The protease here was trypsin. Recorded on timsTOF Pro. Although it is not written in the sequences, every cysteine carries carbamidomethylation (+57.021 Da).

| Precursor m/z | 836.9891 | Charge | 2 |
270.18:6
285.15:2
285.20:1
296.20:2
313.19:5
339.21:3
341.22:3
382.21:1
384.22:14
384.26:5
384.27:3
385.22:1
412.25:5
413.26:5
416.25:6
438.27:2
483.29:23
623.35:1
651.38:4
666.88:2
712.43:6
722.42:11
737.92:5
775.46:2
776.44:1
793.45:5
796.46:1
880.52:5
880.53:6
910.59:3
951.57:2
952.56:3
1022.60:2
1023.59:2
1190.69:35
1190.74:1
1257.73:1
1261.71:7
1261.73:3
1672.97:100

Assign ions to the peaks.
270.18  b3+
285.15  int AAAA
313.19  int VAAA
341.22  b4+
384.26  a5+
412.25  b5+
416.25  y4+
483.29  b6+
651.38  b8+
666.88  y15++
712.43  y7+
722.42  b9+
737.92  y17++
793.45  b10+
880.52  y9+
951.57  y10+
1022.60  y11+
1190.69  y13+
1257.73  b15+
1261.73  y14+
1672.97  precursor+

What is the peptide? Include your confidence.
VVAAAAPAAAPAPAKPATK (prob. 99%)

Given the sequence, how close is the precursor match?
Calculated m/z 836.9909 implies an error of -2.1 ppm.

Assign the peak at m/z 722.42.
The ion b9+ accounts for m/z 722.42: the first 9 residues (VVAAAAPAA), charge 1+.

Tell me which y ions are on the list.
y4, y7, y9, y10, y11, y13, y14, y15 and y17.